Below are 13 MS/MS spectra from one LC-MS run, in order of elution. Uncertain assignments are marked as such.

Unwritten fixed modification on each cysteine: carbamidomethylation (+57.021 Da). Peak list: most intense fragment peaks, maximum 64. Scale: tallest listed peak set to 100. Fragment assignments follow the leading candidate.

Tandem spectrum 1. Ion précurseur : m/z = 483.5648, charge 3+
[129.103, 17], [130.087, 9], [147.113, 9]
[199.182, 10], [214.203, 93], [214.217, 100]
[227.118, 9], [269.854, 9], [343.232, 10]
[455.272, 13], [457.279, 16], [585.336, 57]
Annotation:
- 147.113: y1 +K
- 343.232: y3 +PV
- 457.279: y5 +GG
- 585.336: y7 +GA
- 129.103: y1-18
- 130.087: y1-17
Top candidate: KM[Oxidation]NDSNSAGAGGPVK (confidence 0.90)

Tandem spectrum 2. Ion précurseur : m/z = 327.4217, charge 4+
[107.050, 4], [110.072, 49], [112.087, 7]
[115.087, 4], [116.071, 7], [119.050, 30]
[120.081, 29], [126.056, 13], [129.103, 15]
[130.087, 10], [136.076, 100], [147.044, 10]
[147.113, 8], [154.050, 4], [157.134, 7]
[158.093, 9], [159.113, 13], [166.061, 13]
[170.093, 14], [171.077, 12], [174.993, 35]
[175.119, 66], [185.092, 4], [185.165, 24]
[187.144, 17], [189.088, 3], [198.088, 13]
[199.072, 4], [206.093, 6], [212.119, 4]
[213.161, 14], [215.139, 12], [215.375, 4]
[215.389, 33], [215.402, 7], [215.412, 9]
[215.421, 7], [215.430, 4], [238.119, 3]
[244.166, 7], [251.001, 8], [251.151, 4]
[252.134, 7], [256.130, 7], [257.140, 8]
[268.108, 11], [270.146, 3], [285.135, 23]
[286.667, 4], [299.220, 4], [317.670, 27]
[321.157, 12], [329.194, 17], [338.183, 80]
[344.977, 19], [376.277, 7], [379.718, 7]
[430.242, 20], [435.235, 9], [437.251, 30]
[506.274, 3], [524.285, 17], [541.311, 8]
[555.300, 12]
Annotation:
- 175.119: y1 +R
- 329.194: y3 +PG
- 286.667: y5^2 +SR
- 379.718: y7^2 +SV
- 430.242: y8^2 +T
- 158.093: y1-17
- 555.300: y5-17
- 110.072: imm(H)
- 112.087: imm(R-17)
- 120.081: imm(F)
- 136.076: imm(Y)
Top candidate: YFHTSVSRPGR (confidence 0.85) or none of these (confidence 0.15)

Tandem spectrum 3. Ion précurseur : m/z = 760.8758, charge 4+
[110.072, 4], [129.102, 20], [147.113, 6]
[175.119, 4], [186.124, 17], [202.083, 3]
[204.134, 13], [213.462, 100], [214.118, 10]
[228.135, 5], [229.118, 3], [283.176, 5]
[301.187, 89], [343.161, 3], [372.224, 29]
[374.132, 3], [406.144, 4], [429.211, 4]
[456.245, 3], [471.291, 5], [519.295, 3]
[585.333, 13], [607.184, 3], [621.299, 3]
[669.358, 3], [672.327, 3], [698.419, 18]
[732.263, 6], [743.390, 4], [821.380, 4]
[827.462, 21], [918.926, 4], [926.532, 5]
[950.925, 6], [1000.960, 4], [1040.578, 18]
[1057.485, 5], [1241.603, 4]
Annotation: -
Top candidate: no confident match

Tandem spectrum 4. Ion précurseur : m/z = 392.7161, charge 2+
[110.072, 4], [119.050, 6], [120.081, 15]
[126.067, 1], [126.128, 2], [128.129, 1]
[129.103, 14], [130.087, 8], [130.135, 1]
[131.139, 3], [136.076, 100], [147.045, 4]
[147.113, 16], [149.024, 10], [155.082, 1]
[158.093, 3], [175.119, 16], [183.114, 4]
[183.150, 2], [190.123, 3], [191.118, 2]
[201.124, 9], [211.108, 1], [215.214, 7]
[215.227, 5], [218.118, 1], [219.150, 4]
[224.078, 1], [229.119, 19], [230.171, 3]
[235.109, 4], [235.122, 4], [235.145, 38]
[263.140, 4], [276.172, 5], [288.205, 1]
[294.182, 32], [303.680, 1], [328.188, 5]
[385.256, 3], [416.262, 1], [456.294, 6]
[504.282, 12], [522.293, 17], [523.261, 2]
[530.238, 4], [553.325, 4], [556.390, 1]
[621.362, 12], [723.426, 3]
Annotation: -
Top candidate: unknown

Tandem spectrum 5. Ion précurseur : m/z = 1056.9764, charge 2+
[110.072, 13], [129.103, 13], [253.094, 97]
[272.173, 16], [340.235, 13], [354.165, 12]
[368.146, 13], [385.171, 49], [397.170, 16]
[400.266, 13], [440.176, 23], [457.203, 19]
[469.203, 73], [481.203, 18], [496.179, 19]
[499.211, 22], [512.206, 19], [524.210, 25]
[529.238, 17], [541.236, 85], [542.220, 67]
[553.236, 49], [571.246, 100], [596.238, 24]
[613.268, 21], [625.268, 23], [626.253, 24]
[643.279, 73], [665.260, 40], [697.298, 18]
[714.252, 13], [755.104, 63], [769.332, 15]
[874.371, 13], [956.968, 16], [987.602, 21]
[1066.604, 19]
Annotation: -
Top candidate: no peptide assigned

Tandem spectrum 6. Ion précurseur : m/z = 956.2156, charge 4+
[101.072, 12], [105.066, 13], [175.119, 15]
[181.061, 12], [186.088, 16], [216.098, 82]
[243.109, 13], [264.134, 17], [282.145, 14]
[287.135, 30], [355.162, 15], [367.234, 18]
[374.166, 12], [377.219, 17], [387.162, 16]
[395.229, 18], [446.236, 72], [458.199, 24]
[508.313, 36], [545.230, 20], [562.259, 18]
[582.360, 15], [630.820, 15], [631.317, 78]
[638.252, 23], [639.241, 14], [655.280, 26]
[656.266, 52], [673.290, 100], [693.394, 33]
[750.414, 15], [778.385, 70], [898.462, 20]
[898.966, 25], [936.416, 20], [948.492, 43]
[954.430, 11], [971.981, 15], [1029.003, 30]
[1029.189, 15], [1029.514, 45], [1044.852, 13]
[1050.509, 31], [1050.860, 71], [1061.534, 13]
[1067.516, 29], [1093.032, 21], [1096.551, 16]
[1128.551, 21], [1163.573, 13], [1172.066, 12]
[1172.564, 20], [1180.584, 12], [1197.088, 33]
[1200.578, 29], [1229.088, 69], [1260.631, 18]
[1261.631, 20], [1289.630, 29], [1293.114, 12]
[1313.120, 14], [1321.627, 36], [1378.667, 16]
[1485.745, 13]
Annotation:
- 175.119: y1 +R
- 446.236: y4 +PSS
- 631.317: y6 +GQ
- 778.385: y7 +F
- 948.492: y9 +GL
- 1163.573: y11 +SQ
- 1260.631: y12 +P
- 630.820: y12^2
- 1485.745: y15 +PGA
- 898.462: y18^2 +GPR
- 971.981: y19^2 +M[Oxidation]
- 1029.003: y20^2 +N
- 1093.032: y21^2 +Q
- 1128.551: y22^2 +A
- 1172.066: y23^2 +S
- 1200.578: y24^2 +G
- 1229.088: y25^2 +G
- 1293.114: y26^2 +Q
- 1321.627: y27^2 +G
- 216.098: b2 +SQ
- 287.135: b3 +A
- 374.166: b4 +S
- 545.230: b6 +GN
- 673.290: b7 +Q
- 954.430: b10 +PPS
- 1067.516: b11 +I
- 1096.551: y22-64^2
- 1197.088: y25-64^2
- 1289.630: y27-64^2
- 1313.120: y27-17^2
- 655.280: b7-18
- 656.266: b7-17
- 936.416: b10-18
- 186.088: int. GQ
- 243.109: int. NQ
- 264.134: int. PPS-18
- 282.145: int. PPS
- 387.162: int. SGNQ
- 395.229: int. PPSI
- 508.313: int. PPSIL
- 101.072: imm(Q)
- 898.966: y18^2 iso1
- 1029.514: y20^2 iso1
- 1172.564: y23^2 iso1
- 1261.631: y12 iso1
Top candidate: SQASGNQPPSILGQGGSAQNM[Oxidation]GPRPGAPSQGLFGQPSSR (confidence 0.99)

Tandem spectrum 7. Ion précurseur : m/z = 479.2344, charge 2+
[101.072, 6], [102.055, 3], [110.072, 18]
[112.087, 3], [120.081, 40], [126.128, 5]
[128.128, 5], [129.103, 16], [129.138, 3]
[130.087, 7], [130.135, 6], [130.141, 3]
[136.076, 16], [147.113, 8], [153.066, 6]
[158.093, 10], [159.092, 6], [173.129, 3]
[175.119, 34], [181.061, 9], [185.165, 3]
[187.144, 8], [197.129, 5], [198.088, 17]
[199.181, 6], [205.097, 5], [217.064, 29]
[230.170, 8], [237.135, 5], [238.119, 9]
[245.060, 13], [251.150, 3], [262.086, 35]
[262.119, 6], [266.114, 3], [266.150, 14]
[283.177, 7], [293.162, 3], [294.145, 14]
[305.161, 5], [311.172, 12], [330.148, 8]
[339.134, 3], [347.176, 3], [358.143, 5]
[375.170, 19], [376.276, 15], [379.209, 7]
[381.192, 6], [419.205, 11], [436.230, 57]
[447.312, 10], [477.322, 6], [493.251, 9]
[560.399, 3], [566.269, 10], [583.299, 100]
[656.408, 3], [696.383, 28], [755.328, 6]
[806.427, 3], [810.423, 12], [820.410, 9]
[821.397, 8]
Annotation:
- 175.119: y1 +R
- 379.209: y3 +GF
- 436.230: y4 +G
- 583.299: y5 +F
- 696.383: y6 +I
- 810.423: y7 +N
- 262.086: b2 +M[Oxidation]N
- 375.170: b3 +I
- 158.093: y1-17
- 305.161: y2-17
- 419.205: y4-17
- 566.269: y5-17
- 198.088: b2-64
- 245.060: b2-17
- 311.172: b3-64
- 358.143: b3-17
- 347.176: a3
- 205.097: int. FG
- 262.119: int. FGG
- 112.087: imm(R-17)
- 120.081: imm(F)
Top candidate: M[Oxidation]NIFGGFR (confidence 0.99)

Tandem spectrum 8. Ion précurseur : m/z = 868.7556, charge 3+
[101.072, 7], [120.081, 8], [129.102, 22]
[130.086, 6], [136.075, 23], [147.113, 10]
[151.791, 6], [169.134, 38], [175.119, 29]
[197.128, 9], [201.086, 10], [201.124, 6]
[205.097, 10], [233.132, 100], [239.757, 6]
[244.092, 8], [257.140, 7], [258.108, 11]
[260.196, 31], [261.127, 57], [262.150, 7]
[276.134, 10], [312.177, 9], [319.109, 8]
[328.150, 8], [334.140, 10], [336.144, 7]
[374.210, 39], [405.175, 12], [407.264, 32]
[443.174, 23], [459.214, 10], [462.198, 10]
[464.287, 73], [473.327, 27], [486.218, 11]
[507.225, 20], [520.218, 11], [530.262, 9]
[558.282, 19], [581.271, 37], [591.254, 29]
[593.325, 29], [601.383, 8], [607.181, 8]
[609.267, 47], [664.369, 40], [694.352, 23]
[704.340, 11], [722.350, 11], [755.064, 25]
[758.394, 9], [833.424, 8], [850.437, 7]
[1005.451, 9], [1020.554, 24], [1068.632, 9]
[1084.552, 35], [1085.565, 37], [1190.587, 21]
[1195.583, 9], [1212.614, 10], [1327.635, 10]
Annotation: -
Top candidate: unassigned

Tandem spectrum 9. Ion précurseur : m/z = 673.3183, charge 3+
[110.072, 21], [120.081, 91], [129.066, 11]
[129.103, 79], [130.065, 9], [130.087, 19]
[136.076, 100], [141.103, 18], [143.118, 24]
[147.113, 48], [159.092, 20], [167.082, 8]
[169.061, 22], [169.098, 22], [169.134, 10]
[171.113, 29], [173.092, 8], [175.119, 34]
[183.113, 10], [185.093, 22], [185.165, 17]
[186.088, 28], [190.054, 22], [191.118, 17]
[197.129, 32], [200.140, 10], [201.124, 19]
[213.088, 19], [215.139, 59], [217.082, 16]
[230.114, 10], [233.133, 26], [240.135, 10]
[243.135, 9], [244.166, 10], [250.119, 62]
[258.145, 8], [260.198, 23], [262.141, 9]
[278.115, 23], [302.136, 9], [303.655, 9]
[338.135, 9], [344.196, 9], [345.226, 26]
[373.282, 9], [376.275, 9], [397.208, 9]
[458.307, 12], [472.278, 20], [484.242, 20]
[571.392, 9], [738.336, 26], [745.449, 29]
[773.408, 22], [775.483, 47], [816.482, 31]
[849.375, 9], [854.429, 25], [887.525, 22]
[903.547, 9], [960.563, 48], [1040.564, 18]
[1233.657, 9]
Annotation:
- 147.113: y1 +K
- 262.141: y2 +D
- 738.336: y6
- 171.113: b2 +VA
- 129.103: y1-18
- 130.087: y1-17
- 849.375: y7-17
- 143.118: a2
- 240.135: int. SVA-18
- 258.145: int. SVA
- 120.081: imm(F)
- 136.076: imm(Y)
Top candidate: VAEDYVSVAAFQVM[Oxidation]TEDK (confidence 0.60) or none of these (confidence 0.40)

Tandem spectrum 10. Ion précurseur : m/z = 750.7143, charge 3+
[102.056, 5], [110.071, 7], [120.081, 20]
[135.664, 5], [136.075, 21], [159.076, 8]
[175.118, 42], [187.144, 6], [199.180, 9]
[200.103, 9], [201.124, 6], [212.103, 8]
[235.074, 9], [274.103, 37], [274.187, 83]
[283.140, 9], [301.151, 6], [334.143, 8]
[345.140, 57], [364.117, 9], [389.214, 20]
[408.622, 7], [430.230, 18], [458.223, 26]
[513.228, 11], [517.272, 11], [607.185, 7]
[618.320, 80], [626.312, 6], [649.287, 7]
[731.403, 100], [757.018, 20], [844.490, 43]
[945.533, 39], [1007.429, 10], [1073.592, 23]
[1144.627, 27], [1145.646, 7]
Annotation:
- 175.118: y1 +R
- 274.187: y2 +V
- 389.214: y3 +D
- 517.272: y4 +Q
- 618.320: y5 +T
- 731.403: y6 +L
- 844.490: y7 +L
- 945.533: y8 +T
- 1073.592: y9 +Q
- 1144.627: y10 +A
- 159.076: b2 +TG
- 274.103: b3 +D
- 345.140: b4 +A
- 458.223: b5 +I
- 1007.429: b10
- 301.151: y5-17^2
- 626.312: b7-18
- 430.230: a5
- 200.103: int. AQ
- 201.124: int. IS
- 235.074: int. M[Oxidation]S
- 334.143: int. SVM[Oxidation]
- 364.117: int. M[Oxidation]SE
- 102.056: imm(E)
Top candidate: TGDAISVM[Oxidation]SEVAQTLLTQDVR (confidence 0.99)

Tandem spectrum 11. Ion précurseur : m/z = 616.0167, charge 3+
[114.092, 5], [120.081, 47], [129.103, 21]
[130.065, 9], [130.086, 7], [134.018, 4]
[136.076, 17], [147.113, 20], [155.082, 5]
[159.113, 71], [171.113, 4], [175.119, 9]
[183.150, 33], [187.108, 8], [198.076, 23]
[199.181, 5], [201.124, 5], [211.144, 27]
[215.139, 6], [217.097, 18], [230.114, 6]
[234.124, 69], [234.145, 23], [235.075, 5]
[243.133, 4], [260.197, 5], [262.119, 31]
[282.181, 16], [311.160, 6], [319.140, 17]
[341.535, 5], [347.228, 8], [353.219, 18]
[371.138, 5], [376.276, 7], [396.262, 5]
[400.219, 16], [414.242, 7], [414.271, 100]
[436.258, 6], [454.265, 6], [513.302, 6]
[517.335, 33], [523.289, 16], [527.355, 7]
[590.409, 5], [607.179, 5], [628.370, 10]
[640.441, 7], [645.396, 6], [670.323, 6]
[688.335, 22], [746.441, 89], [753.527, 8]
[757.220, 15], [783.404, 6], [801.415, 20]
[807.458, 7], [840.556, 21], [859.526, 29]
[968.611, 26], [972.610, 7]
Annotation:
- 147.113: y1 +K
- 234.145: y2 +S
- 347.228: y3 +I
- 517.335: y5 +GL
- 645.396: y6 +Q
- 746.441: y7 +T
- 859.526: y8 +I
- 972.610: y9 +L
- 187.108: b2 +SV
- 129.103: y1-18
- 130.086: y1-17
- 628.370: y6-17
- 159.113: a2
- 282.181: int. PLA
- 353.219: int. PLAA
- 400.219: int. ITQG
- 454.265: int. PLAAT
Top candidate: SVPLAATSM[Oxidation]LITQGLISK (confidence 0.99)

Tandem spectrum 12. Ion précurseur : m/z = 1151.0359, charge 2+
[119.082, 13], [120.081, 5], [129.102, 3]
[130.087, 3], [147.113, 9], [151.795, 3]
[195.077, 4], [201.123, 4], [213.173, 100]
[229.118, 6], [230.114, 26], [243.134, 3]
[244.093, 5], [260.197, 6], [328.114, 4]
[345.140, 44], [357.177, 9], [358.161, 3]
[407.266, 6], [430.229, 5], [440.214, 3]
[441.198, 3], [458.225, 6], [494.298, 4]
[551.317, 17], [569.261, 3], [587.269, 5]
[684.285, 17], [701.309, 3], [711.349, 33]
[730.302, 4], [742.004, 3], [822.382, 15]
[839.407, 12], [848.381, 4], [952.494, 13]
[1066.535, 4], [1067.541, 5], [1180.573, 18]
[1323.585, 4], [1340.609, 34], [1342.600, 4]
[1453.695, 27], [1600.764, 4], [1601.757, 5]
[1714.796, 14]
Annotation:
- 147.113: y1 +K
- 260.197: y2 +L
- 407.266: y3 +F
- 494.298: y4 +S
- 551.317: y5 +G
- 711.349: y6 +C
- 839.407: y7 +Q
- 952.494: y8 +L
- 1066.535: y9 +N
- 1180.573: y10 +N
- 1340.609: y11 +C
- 1453.695: y12 +L
- 1600.764: y13 +F
- 1714.796: y14 +N
- 230.114: b2 +TQ
- 345.140: b3 +D
- 458.225: b4 +L
- 587.269: b5 +E
- 701.309: b6 +N
- 848.381: b7 +F
- 129.102: y1-18
- 130.087: y1-17
- 822.382: y7-17
- 1323.585: y11-17
- 328.114: b3-17
- 440.214: b4-18
- 441.198: b4-17
- 569.261: b5-18
- 684.285: b6-17
- 430.229: a4
- 201.123: int. DL-28
- 229.118: int. DL
- 243.134: int. LE
- 244.093: int. QD
- 357.177: int. QDL
- 358.161: int. DLE
- 120.081: imm(F)
- 1067.541: y9 iso1
- 1601.757: y13 iso1
Top candidate: TQDLENFLCNNLQCGSFLK (confidence 0.99)

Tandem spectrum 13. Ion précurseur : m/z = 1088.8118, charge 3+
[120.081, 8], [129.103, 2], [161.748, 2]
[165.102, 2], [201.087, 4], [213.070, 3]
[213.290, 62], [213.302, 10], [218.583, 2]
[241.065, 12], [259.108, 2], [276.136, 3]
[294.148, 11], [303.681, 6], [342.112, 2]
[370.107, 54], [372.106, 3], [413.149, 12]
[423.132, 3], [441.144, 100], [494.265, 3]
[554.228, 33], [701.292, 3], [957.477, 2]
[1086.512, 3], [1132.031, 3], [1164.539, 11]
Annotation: -
Top candidate: no confident match

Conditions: The digesting enzyme was trypsin. MS2 fragmentation method: HCD.